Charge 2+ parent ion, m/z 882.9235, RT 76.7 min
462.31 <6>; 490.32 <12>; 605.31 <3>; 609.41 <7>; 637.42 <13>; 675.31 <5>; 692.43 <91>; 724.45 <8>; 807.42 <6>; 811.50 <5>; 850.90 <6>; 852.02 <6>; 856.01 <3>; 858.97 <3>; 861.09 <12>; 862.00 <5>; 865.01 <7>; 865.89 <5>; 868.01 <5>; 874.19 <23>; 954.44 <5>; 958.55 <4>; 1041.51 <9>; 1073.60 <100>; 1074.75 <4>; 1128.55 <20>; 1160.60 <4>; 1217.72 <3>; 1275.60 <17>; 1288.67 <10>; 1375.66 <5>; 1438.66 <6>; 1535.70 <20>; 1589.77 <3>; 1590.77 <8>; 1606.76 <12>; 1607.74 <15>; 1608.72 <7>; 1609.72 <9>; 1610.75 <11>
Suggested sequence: (+229.16)-PYFSSFDSGASTNR
P(correct): 99%
Not ruled out: none
Modifications: a TMT 6/10/11-plex tag on the N-terminus
Chemical formula: C75[13C]4H114N19[15N]O26
Calculated monoisotopic mass: 1763.8318 Da
Matched intensity: 74%
Cleavages seen: 12 of 13
Taxon: Homo sapiens
Residues the ladder does not order: T12-N13
Ions assigned: [(462.31, "a2"), (490.32, "b2"), (605.31, "y6"), (609.41, "a3"), (637.42, "b3"), (675.31, "y7-NH3"), (692.43, "y7"), (724.45, "b4"), (807.42, "y8"), (811.50, "b5"), (874.19, "precursor-H2O 2+"), (954.44, "y9"), (958.55, "b6"), (1041.51, "y10"), (1073.60, "b7"), (1074.75, "b7 isotope"), (1128.55, "y11"), (1160.60, "b8"), (1217.72, "b9"), (1275.60, "y12"), (1288.67, "b10"), (1375.66, "b11"), (1438.66, "y13"), (1590.77, "b13")]

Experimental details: Biological source: Homo sapiens. Experimental condition: run type: fraction series; strain: Jurkat; material: cells; health: T-cell acute lymphoblastic leukemia cell line; time: 4 hours; tmt channels: vehicle (DMSO) x3, ALV1 1 µM, ALV2 1 µM; fraction: 11. Digestion of the proteins employed trypsin. Note that the data were acquired on Orbitrap Fusion Lumos with CID fragmentation. Fragment m/z values are accurate only to about 0.5.